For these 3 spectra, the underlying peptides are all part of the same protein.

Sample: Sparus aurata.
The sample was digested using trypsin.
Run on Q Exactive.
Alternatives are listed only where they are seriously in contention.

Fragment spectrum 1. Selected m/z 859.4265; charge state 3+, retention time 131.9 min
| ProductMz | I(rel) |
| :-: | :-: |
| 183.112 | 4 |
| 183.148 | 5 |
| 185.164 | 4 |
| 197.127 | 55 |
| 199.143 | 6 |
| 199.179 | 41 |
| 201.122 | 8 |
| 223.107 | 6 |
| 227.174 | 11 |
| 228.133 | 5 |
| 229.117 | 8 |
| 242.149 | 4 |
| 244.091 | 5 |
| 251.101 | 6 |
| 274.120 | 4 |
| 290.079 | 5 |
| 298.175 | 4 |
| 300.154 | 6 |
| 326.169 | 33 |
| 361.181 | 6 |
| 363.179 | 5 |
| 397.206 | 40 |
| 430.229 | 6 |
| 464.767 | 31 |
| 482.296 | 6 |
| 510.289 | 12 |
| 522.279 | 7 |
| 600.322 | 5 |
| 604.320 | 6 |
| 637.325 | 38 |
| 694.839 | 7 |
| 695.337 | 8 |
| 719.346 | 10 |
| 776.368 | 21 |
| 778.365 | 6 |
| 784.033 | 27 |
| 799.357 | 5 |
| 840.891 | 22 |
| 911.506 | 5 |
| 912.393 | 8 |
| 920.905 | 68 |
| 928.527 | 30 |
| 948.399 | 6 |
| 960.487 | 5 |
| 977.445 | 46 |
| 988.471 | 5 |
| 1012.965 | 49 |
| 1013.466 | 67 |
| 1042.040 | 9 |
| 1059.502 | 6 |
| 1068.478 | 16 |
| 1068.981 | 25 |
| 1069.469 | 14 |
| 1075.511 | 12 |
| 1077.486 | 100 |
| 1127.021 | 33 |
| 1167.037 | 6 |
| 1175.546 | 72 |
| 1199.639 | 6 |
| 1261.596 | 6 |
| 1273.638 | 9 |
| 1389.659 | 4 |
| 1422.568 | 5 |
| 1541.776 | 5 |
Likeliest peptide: LLPVEALC[Carbamidomethyl]EYDTEDGQILRGER
Chance of being right: 0.99
Not ruled out: none close
Fragment ions: 361.181 y3, 928.527 y8, 464.767 y8(2+), 522.279 y9(2+), 1273.638 y11, 637.325 y11(2+), 694.839 y12(2+), 776.368 y13(2+), 840.891 y14(2+), 920.905 y15(2+), 977.445 y16(2+), 1012.965 y17(2+), 1077.486 y18(2+), 1127.021 y19(2+), 1175.546 y20(2+), 784.033 y20(3+), 227.174 b2, 911.506 y8-17, 912.393 y15-17(2+), 1068.478 y18-18(2+), 1068.981 y18-17(2+), 1167.037 y20-17(2+), 199.179 a2, 197.127 int PV, 201.122 int VE-28, 229.117 int VE, 242.149 int QI, 274.120 int LC[Carbamidomethyl], 290.079 int C[Carbamidomethyl]E, 300.154 int VEA, 326.169 int PVE, 397.206 int PVEA, 510.289 int PVEAL, 695.337 y12(2+) isotope, 1013.466 y17(2+) isotope

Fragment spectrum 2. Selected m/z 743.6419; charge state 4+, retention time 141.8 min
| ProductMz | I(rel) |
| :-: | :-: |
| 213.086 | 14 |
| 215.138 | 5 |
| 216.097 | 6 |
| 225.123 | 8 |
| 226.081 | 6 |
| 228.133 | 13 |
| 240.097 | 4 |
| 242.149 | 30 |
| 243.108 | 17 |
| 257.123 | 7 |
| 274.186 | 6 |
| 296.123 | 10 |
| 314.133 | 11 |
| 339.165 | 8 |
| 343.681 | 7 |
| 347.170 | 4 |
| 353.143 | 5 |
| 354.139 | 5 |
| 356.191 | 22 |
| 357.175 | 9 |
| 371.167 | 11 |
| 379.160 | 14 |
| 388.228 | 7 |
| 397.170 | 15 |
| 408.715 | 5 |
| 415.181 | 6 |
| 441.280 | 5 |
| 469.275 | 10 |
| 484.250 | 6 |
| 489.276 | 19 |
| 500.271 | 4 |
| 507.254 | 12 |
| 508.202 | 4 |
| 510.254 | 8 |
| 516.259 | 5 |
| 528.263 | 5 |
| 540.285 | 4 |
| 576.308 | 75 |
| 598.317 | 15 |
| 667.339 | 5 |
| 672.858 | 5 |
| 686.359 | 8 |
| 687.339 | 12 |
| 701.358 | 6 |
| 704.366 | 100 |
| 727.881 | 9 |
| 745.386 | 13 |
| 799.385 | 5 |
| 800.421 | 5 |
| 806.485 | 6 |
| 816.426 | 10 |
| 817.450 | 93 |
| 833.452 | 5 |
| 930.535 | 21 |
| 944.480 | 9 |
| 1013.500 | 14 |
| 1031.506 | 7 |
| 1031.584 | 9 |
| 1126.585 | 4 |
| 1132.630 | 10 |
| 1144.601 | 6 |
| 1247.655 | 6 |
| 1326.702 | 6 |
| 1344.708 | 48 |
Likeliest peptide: LQNLEFAQSLLNQQPDTTIIQSTNVR
Chance of being right: 0.99
Not ruled out: none close
Fragment ions: 274.186 y2, 388.228 y3, 489.276 y4, 576.308 y5, 704.366 y6, 817.450 y7, 930.535 y8, 1031.584 y9, 1132.630 y10, 1247.655 y11, 1344.708 y12, 672.858 y12(2+), 242.149 b2, 356.191 b3, 469.275 b4, 598.317 b5, 745.386 b6, 816.426 b7, 944.480 b8, 1031.506 b9, 1144.601 b10, 686.359 y6-18, 687.339 y6-17, 343.681 y6-18(2+), 800.421 y7-17, 1326.702 y12-18, 727.881 y13-18(2+), 225.123 b2-17, 339.165 b3-17, 1013.500 b9-18, 1126.585 b10-18, 441.280 a4, 213.086 int PD, 215.138 int TI, 216.097 int QS, 228.133 int NL, 243.108 int QN, 257.123 int QQ, 296.123 int PDT-18, 314.133 int PDT, 347.170 int FAQ, 357.175 int NLE, 371.167 int NQQ, 415.181 int PDTT, 484.250 int LNQQ, 528.263 int PDTTI

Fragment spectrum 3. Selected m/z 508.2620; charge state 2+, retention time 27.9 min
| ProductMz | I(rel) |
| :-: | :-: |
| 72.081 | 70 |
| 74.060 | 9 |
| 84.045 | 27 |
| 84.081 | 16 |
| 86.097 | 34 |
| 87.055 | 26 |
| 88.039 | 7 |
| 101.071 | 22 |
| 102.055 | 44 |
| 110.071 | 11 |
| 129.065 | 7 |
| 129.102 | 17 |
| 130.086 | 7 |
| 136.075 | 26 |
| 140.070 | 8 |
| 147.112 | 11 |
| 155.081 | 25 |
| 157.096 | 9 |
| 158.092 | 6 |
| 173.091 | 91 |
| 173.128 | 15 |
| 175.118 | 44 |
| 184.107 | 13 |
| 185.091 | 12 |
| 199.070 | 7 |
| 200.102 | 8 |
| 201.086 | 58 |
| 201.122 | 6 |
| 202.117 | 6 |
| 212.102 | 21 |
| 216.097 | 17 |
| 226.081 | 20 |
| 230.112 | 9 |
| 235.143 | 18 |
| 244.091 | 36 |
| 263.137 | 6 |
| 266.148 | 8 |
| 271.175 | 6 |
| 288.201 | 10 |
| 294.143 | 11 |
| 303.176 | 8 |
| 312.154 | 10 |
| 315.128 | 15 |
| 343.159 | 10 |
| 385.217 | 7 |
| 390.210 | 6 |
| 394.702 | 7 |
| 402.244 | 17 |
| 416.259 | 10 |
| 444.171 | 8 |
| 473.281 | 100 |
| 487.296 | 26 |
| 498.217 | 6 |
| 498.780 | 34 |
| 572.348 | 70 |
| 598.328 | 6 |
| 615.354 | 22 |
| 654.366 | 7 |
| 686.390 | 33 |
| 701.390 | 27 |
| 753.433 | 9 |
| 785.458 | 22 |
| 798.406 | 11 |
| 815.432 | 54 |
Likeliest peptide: AENEVANLR
Chance of being right: 0.99
Not ruled out: none close
Fragment ions: 175.118 y1, 288.201 y2, 402.244 y3, 473.281 y4, 572.348 y5, 701.390 y6, 815.432 y7, 201.086 b2, 315.128 b3, 444.171 b4, 158.092 y1-17, 271.175 y2-17, 385.217 y3-17, 798.406 y7-17, 173.091 a2, 216.097 int EN-28, 226.081 int EN-18, 244.091 int EN, 343.159 int NEV, 72.081 immonium V, 84.045 immonium E-18, 86.097 immonium L/I, 87.055 immonium N, 102.055 immonium E

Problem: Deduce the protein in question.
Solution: Periplakin (PPL, A0A671V0I1).